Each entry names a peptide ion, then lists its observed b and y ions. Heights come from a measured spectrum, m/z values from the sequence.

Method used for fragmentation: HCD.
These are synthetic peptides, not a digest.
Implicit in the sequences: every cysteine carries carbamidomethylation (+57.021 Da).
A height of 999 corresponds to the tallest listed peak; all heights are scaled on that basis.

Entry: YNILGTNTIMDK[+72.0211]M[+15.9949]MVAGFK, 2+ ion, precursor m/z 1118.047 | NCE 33
147.113; 62 <y1>
278.114; 999 <b2>
294.181; 33 <y2>
351.203; 115 <y3>
391.198; 271 <b3>
422.240; 194 <y4>
504.282; 20 <b4>
521.308; 57 <y5>
652.349; 79 <y6>
799.384; 35 <y7>
877.441; 12 <b8>
999.500; 59 <y8>
1114.527; 71 <y9>
1245.568; 129 <y10>
1358.652; 53 <y11>
1459.699; 36 <y12>
1573.742; 22 <y13>
1674.790; 19 <y14>
1714.785; 14 <b14>
1731.811; 46 <y15>
1844.896; 14 <y16>

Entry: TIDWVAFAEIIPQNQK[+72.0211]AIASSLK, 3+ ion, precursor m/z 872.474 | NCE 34
147.113; 188 <y1>
215.139; 205 <b2>
330.166; 281 <b3>
347.229; 80 <y3>
434.261; 180 <y4>
505.298; 268 <y5>
516.245; 115 <b4>
615.314; 129 <b5>
618.382; 124 <y6>
678.878; 674 <y12++>
686.351; 78 <b6>
689.419; 277 <y7>
833.419; 54 <b7>
889.535; 183 <y8>
904.456; 71 <b8>
1017.594; 91 <y9>
1033.499; 149 <b9>
1131.637; 267 <y10>
1356.720; 999 <b12>
1356.748; 999 <y12>
1469.832; 74 <y13>

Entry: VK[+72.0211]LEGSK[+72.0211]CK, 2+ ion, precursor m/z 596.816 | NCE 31
147.113; 270 <y1>
300.192; 999 <b2>
413.276; 171 <b3>
542.318; 19 <b4>
599.340; 5 <b5>
651.313; 78 <y5>
780.356; 1 <y6>
886.488; 10 <b7>
893.440; 3 <y7>
1046.519; 3 <b8>

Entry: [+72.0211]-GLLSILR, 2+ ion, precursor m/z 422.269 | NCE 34
130.050; 3 <b1>
175.119; 235 <y1>
243.134; 190 <b2>
244.663; 10 <y4++>
288.203; 173 <y2>
301.205; 27 <y5++>
443.250; 29 <b4>
488.319; 372 <y4>
556.334; 6 <b5>
601.403; 999 <y5>

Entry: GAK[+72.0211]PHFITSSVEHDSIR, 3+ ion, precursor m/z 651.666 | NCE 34
129.066; 162 <b2>
175.119; 999 <y1>
288.203; 206 <y2>
314.164; 346 <y5++>
329.182; 633 <b3>
375.235; 401 <y3>
378.685; 100 <y6++>
471.736; 127 <y8++>
490.262; 514 <y4>
515.252; 95 <y9++>
563.294; 94 <b5>
565.775; 113 <y10++>
627.321; 650 <y5>
695.852; 167 <y12++>
710.362; 156 <b6>
756.363; 612 <y6>
764.381; 290 <y13++>
812.908; 317 <y14++>
823.446; 144 <b7>
833.397; 839 <b15++>
855.432; 159 <y7>
924.494; 82 <b8>
942.464; 184 <y8>
1029.496; 328 <y9>
1130.544; 559 <y10>
1243.628; 462 <y11>
1326.669; 111 <b12>
1390.696; 413 <y12>

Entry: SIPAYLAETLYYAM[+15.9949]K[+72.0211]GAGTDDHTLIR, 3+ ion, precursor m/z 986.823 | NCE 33
175.119; 296 <y1>
201.123; 152 <b2>
288.203; 111 <y2>
298.176; 74 <b3>
369.213; 105 <b4>
401.287; 137 <y3>
435.227; 24 <y7++>
485.751; 20 <y8++>
502.335; 128 <y4>
514.262; 132 <y9++>
532.277; 38 <b5>
578.291; 121 <y11++>
639.394; 500 <y5>
678.349; 80 <y12++>
751.867; 101 <y13++>
754.421; 296 <y6>
787.386; 114 <y14++>
868.917; 142 <y15++>
869.448; 215 <y7>
950.449; 152 <y16++>
970.495; 122 <y8>
1006.991; 54 <y17++>
1027.517; 582 <y9>
1057.515; 100 <y18++>
1098.554; 309 <y10>
1122.036; 92 <y19++>
1155.575; 999 <y11>
1157.555; 253 <y20++>
1214.097; 71 <y21++>
1295.628; 49 <y22++>
1355.691; 347 <y12>
1502.727; 127 <y13>
1573.764; 169 <y14>
1736.827; 119 <y15>
1899.891; 54 <y16>

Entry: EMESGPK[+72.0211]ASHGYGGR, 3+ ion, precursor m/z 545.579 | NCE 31
175.119; 197 <y1>
232.140; 55 <y2>
261.090; 210 <b2>
289.162; 142 <y3>
323.656; 120 <y6++>
367.172; 152 <y7++>
390.133; 14 <b3>
402.691; 302 <y8++>
452.225; 67 <y4>
502.749; 187 <y9++>
509.247; 425 <y5>
551.275; 999 <y10++>
563.745; 5 <b10++>
579.786; 769 <y11++>
623.302; 687 <y12++>
646.306; 195 <y6>
687.823; 272 <y13++>
702.298; 1 <b13++>
733.338; 421 <y7>
753.344; 17 <y14++>
804.375; 418 <y8>
902.392; 6 <b8>
1004.491; 62 <y9>
1101.544; 16 <y10>
1126.483; 5 <b10>
1158.565; 15 <y11>
1245.597; 13 <y12>

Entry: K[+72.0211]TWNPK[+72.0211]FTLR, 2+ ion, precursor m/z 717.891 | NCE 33
175.119; 231 <y1>
288.203; 56 <y2>
302.171; 195 <b2>
389.251; 74 <y3>
417.248; 105 <y6++>
488.250; 88 <b3>
536.319; 118 <y4>
602.293; 21 <b4>
736.435; 54 <y5>
833.488; 999 <y6>
947.531; 424 <y7>
1133.610; 578 <y8>
1234.658; 231 <y9>

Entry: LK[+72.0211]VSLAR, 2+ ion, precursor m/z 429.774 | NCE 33
175.119; 234 <y1>
246.156; 29 <y2>
314.207; 153 <b2>
359.240; 42 <y3>
373.232; 24 <y6++>
413.276; 13 <b3>
446.272; 400 <y4>
545.341; 999 <y5>
745.457; 361 <y6>

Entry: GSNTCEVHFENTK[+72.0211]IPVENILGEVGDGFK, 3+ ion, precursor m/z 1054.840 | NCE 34
147.113; 188 <y1>
294.181; 188 <y2>
351.203; 283 <y3>
466.230; 84 <y4>
523.251; 264 <y5>
622.320; 274 <y6>
737.383; 118 <y14++>
751.362; 71 <y7>
808.384; 671 <y8>
921.468; 658 <y9>
1034.552; 149 <y10>
1148.595; 261 <y11>
1277.637; 323 <y12>
1376.706; 48 <y13>
1473.758; 999 <y14>
1586.842; 110 <y15>

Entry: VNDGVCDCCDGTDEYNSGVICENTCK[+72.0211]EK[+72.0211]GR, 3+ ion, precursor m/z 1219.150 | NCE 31
175.119; 149 <y1>
214.119; 44 <b2>
232.140; 999 <y2>
329.146; 110 <b3>
381.211; 34 <y5++>
386.167; 182 <b4>
432.257; 487 <y3>
485.235; 301 <b5>
561.299; 505 <y4>
568.772; 8 <y8++>
761.415; 172 <y5>
920.324; 4 <b8>
948.433; 111 <y15++>
1252.403; 37 <b11>
1265.579; 9 <y9>
1353.450; 14 <b12>